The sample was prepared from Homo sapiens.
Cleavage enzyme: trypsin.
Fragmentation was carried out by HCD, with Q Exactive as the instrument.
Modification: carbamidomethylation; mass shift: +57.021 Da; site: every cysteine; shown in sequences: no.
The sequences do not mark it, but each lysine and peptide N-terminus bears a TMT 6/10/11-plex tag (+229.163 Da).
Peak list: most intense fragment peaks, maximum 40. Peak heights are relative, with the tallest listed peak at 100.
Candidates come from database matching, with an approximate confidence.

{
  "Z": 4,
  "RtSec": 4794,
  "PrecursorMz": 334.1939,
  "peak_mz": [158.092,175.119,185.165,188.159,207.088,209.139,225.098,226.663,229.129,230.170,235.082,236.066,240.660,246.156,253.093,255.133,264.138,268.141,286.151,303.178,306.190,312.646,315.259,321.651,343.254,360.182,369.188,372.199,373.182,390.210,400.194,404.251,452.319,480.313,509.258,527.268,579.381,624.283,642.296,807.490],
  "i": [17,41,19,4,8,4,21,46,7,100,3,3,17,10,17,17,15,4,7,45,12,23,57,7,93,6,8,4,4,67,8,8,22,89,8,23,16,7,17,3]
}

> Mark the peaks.
y1: 175.119
y2: 246.156
y3: 303.178
y4: 390.210
y5: 527.268
y5^2+: 264.138
y6: 642.296
y6^2+: 321.651
b1: 343.254
b2: 480.313
b2^2+: 240.660
b3: 579.381
b5: 807.490
b5^2+: 404.251
y1-17: 158.092
y2-17: 229.129
y3-17: 286.151
y4-18: 372.199
y4-17: 373.182
y5-18: 509.258
y5-18^2+: 255.133
y6-18: 624.283
y6-18^2+: 312.646
y7-18^2+: 369.188
a1: 315.259
a2: 452.319
internal HS-18: 207.088
internal HS: 225.098
internal DH: 253.093
intact tag: 230.170

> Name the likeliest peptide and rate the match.
IHVIDHSGAR
Estimated probability: 99%

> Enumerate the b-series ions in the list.
b1, b2, b3 and b5.